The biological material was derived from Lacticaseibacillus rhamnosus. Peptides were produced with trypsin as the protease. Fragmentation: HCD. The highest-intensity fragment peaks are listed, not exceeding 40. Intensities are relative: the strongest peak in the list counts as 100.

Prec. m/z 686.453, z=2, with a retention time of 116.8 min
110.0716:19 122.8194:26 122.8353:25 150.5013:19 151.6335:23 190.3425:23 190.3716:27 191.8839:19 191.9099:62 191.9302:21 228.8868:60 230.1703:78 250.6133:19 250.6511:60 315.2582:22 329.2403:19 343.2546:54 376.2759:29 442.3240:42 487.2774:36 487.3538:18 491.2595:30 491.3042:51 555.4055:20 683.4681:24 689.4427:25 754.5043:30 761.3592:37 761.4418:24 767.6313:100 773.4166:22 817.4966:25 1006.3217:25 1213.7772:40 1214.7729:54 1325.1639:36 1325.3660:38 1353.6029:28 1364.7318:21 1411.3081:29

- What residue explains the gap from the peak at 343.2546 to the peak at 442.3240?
  The spacing of 99.0694 matches valine (V), whose residue mass is 99.0684.

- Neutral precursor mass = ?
  With 1.00728 as the proton mass, (m/z − 1.00728) × 2 = 1370.891 Da.

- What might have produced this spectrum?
  [TMT6plex]-LVIQAIEK[TMT6plex]
Est. probability: 99%
Not ruled out: -

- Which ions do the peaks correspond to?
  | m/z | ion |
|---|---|
| 230.1703 | whole tag |
| 343.2546 | b1 |
| 442.3240 | b2 |
| 754.5043 | b5 |
| 376.2759 | y1 |
| 689.4427 | y4 |
| 817.4966 | y5 |
| 683.4681 | b4 |
| 315.2582 | a1 |
| 555.4055 | b3 |

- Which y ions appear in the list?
  y1, y4 and y5.